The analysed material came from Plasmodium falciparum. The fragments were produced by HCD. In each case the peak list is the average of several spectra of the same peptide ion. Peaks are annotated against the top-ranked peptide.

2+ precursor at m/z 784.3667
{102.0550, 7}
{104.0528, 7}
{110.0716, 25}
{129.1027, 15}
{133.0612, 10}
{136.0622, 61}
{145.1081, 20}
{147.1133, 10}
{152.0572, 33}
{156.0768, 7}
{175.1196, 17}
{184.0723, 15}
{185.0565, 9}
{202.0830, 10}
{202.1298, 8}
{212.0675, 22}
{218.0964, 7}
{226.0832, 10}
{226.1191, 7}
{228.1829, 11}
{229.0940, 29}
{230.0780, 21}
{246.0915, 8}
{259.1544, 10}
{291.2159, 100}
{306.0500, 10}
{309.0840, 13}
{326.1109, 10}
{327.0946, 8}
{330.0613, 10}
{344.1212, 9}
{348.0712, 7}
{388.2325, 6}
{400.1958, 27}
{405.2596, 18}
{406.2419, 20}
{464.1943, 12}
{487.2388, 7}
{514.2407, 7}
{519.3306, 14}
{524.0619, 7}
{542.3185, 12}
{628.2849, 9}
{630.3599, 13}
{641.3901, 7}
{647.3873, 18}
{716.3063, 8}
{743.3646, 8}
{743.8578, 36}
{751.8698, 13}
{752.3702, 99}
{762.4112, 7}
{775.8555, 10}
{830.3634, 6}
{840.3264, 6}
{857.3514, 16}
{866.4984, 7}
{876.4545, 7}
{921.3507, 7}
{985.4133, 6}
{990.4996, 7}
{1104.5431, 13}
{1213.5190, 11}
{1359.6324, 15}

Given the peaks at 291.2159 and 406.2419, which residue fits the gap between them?
The interval measures 115.0260 and matches aspartate (D), residue mass 115.0269.

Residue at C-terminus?
Lysine (K).

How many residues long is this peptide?
Number of residues: 11.

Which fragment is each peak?
  291.2159 y1
  406.2419 y2
  519.3306 y3
  647.3873 y4
  762.4112 y5
  876.4545 y6
  990.4996 y7
  1104.5431 y8
  202.1298 b1
  464.1943 b3
  921.3507 b7
  388.2325 y2-H2O
  630.3599 y4-NH3
  487.2388 y7-NH3^2+
  400.1958 b3-CH4SO
  514.2407 b4-CH4SO
  628.2849 b5-CH4SO
  857.3514 b7-CH4SO
  985.4133 b8-CH4SO
  1213.5190 b10-CH4SO
  752.3702 precursor-CH4SO^2+
  775.8555 precursor-NH3^2+
  344.1212 int. DNN
  104.0528 immonium M
  145.1081 intact tag

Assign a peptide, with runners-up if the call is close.
[iTRAQ4plex]-GM[Oxidation]DNNNDQLDK[iTRAQ4plex] - very strong, 99%

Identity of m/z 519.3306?
m/z 519.3306 = y3; the last 3 residues (LDK), charge 1+.